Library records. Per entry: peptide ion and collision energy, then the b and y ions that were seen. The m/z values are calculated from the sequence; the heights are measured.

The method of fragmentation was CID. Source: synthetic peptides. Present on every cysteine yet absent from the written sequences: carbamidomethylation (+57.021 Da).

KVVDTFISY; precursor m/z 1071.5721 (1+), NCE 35
[327.239,7] [b3] | [442.266,41] [b4] | [529.266,7] [y4] | [543.314,17] [b5] | [630.313,3] [y5] | [690.382,45] [b6]
[803.466,100] [b7] | [890.498,38] [b8]

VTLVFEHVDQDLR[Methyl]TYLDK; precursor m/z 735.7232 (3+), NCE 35
[262.140,3] [y2] | [314.207,3] [b3] | [375.224,3] [y3] | [413.276,3] [b4] | [461.771,58] [y7²⁺] | [463.261,3] [b8²⁺]
[519.285,3] [y8²⁺] | [520.774,2] [b9²⁺] | [538.287,1] [y4] | [560.344,4] [b5] | [583.314,15] [y9²⁺] | [584.803,2] [b10²⁺]
[639.335,4] [y5] | [640.828,10] [y10²⁺] | [642.317,2] [b11²⁺] | [689.387,3] [b6] | [690.362,10] [y11²⁺] | [698.859,5] [b12²⁺]
[758.891,26] [y12²⁺] | [783.917,2] [b13²⁺] | [809.452,1] [y6] | [823.413,31] [y13²⁺] | [826.446,4] [b7] | [834.441,1] [b14²⁺]
[896.947,100] [y14²⁺] | [915.973,3] [b15²⁺] | [922.536,4] [y7] | [925.514,4] [b8] | [946.481,63] [y15²⁺] | [972.515,6] [b16²⁺]
[1003.023,62] [y16²⁺] | [1030.028,24] [b17²⁺] | [1037.563,1] [y8] | [1040.541,7] [b9] | [1053.547,12] [y17²⁺] | [1165.621,3] [y9]
[1280.648,1] [y10] | [1283.627,20] [b11]

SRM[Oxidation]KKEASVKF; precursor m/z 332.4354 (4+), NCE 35
[166.086,13] [y1] | [240.644,4] [y4²⁺] | [244.140,4] [b2] | [260.139,4] [b4²⁺] | [276.163,4] [y5²⁺] | [283.153,13] [b7³⁺]
[294.181,15] [y2] | [312.164,100] [b8³⁺] | [324.187,39] [b5²⁺] | [388.708,48] [b6²⁺] | [393.250,13] [y3] | [404.732,2] [y7²⁺]
[424.226,11] [b7²⁺] | [467.742,4] [b8²⁺] | [468.779,4] [y8²⁺] | [480.282,9] [y4] | [517.277,24] [b9²⁺]

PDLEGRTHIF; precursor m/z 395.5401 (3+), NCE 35
[166.086,39] [y1] | [213.087,8] [b2] | [279.170,16] [y2] | [326.171,4] [b3] | [337.193,2] [y5²⁺] | [365.703,53] [y6²⁺]
[385.196,4] [b7²⁺] | [430.225,4] [y7²⁺] | [453.725,100] [b8²⁺] | [455.214,12] [b4] | [486.767,27] [y8²⁺] | [510.267,52] [b9²⁺]
[512.235,2] [b5] | [517.277,1] [y4] | [544.280,25] [y9²⁺] | [668.336,1] [b6] | [906.443,4] [b8]

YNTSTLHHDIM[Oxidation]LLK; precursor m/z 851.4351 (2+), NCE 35
[260.197,2] [y2] | [278.114,3] [b2] | [373.281,6] [y3] | [379.161,3] [b3] | [520.316,8] [y4] | [535.239,5] [b9²⁺]
[567.241,2] [b5] | [591.781,2] [b10²⁺] | [618.842,2] [y10²⁺] | [633.400,36] [y5] | [662.358,15] [y11²⁺] | [665.298,46] [b11²⁺]
[680.325,10] [b6] | [712.882,37] [y12²⁺] | [721.840,100] [b12²⁺] | [748.427,14] [y6] | [769.903,17] [y13²⁺] | [778.382,75] [b13²⁺]
[817.384,37] [b7] | [885.486,45] [y7] | [954.443,14] [b8] | [1022.545,55] [y8] | [1069.470,41] [b9] | [1135.629,14] [y9]
[1182.554,21] [b10] | [1236.677,14] [y10] | [1323.709,5] [y11] | [1329.589,9] [b11] | [1424.757,6] [y12] | [1442.673,9] [b12]
[1538.800,2] [y13] | [1555.757,8] [b13]

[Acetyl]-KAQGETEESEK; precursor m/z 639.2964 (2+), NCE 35
[242.150,10] [b2] | [276.155,4] [y2] | [329.164,1] [b6²⁺] | [363.187,26] [y3] | [370.208,5] [b3] | [393.685,2] [b7²⁺]
[426.185,3] [y7²⁺] | [427.230,7] [b4] | [454.696,3] [y8²⁺] | [458.206,3] [b8²⁺] | [492.230,19] [y4] | [501.722,5] [b9²⁺]
[518.725,10] [y9²⁺] | [554.244,22] [y10²⁺] | [556.273,11] [b5] | [566.244,9] [b10²⁺] | [621.273,80] [y5] | [657.320,7] [b6]
[722.320,35] [y6] | [786.363,24] [b7] | [851.363,24] [y7] | [908.384,100] [y8] | [915.405,6] [b8] | [1002.437,2] [b9]
[1036.443,29] [y9] | [1107.480,74] [y10] | [1131.480,11] [b10]

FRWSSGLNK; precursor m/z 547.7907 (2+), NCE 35
[261.156,18] [y2] | [304.177,12] [b2] | [374.240,3] [y3] | [396.206,2] [y7²⁺] | [417.716,4] [b7²⁺] | [431.261,6] [y4]
[474.257,6] [y8²⁺] | [490.256,5] [b3] | [518.293,9] [y5] | [577.288,12] [b4] | [605.325,6] [y6] | [664.320,13] [b5]
[721.342,22] [b6] | [791.405,25] [y7] | [834.426,100] [b7] | [947.506,2] [y8] | [948.469,61] [b8]

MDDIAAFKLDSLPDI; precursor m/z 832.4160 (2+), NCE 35
[344.182,55] [y3] | [362.102,4] [b3] | [457.266,6] [y4] | [475.186,2] [b4] | [544.298,3] [y5] | [546.223,3] [b5]
[604.287,3] [b11²⁺] | [617.260,5] [b6] | [651.869,6] [y12²⁺] | [659.325,3] [y6] | [660.829,4] [b12²⁺] | [709.355,6] [b13²⁺]
[764.328,10] [b7] | [766.896,25] [y14²⁺] | [772.409,5] [y7] | [892.423,2] [b8] | [900.504,17] [y8] | [1005.507,5] [b9]
[1047.572,13] [y9] | [1118.609,15] [y10] | [1120.534,16] [b10] | [1189.646,10] [y11] | [1207.566,10] [b11] | [1302.730,6] [y12]
[1320.650,100] [b12]